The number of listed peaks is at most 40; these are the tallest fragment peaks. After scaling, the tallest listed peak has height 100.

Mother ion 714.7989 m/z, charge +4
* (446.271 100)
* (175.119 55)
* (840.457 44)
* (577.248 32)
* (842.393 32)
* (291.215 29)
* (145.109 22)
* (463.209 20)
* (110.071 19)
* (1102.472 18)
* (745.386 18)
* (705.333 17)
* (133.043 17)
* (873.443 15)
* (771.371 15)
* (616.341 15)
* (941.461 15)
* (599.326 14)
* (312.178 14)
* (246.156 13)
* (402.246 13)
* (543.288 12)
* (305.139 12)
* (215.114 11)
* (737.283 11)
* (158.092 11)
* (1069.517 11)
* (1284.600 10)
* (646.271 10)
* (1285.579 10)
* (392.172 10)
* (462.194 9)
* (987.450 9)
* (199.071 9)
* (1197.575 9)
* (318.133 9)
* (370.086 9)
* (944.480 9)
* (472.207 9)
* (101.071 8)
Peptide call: (itraq4)-C(cam)SANC(cam)C(cam)EDTQASMQQVHQC(cam)IER
Est. probability: 99%
PTMs: an iTRAQ 4-plex tag on the N-terminus, carbamidomethylation on C1, carbamidomethylation on C5, carbamidomethylation on C6 and carbamidomethylation on C19; Calculated mass: 2855.1635 Da; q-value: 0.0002; Organism: Mus musculus; Neutral mass: 2855.166 Da; Stretches of unproven order: C6-M13, Q18-E21
Fragment assignments: 101.071 immonium Q | 110.071 immonium H | 133.043 immonium C(cam) | 145.109 intact tag | 158.092 y1-NH3+ | 175.119 y1+ | 305.139 b1+ | 392.172 b2+ | 463.209 b3+ | 577.248 b4+ | 705.333 y5+ | 737.283 b5+ | 842.393 y6+ | 941.461 y7+ | 1069.517 y8+ | 1197.575 y9+

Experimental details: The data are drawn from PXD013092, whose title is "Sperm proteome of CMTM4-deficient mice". In terms of species, the sample is from Mus musculus. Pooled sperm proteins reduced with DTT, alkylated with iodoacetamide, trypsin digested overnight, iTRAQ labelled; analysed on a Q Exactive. Recorded for this sample: material: sperm; itraq mix: Cmtm4 knockout and wild type. Enzyme used for proteolysis: trypsin. The spectra were recorded on Q Exactive.